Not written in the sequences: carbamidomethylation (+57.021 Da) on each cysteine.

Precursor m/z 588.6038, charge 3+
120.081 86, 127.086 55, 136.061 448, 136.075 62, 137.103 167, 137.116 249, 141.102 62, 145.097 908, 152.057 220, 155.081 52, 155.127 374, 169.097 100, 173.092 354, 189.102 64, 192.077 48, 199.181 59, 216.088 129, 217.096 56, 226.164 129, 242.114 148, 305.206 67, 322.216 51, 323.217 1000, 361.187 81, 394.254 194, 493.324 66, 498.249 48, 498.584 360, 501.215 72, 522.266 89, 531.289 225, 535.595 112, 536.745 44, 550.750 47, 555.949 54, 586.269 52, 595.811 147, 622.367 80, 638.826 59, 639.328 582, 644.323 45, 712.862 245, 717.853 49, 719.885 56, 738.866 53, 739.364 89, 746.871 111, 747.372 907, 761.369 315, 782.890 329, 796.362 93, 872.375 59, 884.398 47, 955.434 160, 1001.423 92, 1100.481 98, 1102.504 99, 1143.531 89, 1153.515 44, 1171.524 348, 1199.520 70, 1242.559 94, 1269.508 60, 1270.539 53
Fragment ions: y3 323.217 | a2 145.097 | y14-H3PO4(2+) 747.372 | y12(2+) 639.328 | y1 155.127 | b2 173.092 | y15-H3PO4(2+) 782.890 | y1-H2O 137.116 | y13(2+) 712.862 | y10(2+) 531.289 | y4 394.254 | b3-H3PO4 242.114 | y11(2+) 595.811 | y2 226.164 | internal-AP 169.097 | y14(2+) 796.362 | imm F 120.081 | y6 622.367 | y3-H2O 305.206 | y5 493.324 | internal-AP-CO 141.102 | precursor-H3PO4(3+) 555.949 | b2-H2O 155.081
ID: TAS(+79.97)FSESR(+10.01)ADEVAPAK(+8.01) - almost certain, 99%
PTMs: phosphorylation on S3, a heavy SILAC label on R8 and a heavy SILAC label on K16 | Intensity explained: 60% | Bonds covered: 11 of 15 | Protein: ATP-citrate synthase (ACLY, P53396) | Taxon: Homo sapiens | Measured neutral mass: 1762.790 Da | Order taken from the database: T1-A2, S7-D10

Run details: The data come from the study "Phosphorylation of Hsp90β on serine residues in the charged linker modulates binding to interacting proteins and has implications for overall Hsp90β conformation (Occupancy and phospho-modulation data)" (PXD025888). The analysed material came from Homo sapiens. Measurements were performed with Orbitrap Fusion as the instrument.